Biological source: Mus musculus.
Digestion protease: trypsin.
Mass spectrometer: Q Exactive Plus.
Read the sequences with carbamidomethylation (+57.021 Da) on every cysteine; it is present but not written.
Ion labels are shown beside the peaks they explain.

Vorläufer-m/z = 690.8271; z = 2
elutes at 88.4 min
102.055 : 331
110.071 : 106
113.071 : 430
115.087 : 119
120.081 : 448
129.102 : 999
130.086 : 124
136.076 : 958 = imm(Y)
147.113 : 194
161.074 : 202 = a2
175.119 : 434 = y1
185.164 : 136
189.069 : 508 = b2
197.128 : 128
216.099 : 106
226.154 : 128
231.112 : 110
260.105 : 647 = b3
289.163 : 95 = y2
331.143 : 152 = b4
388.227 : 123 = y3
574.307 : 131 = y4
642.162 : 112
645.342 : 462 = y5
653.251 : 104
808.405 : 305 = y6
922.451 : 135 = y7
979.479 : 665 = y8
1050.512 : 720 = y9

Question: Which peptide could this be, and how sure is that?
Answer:
1. GMAAAGNYAWVNR (prob. 99%)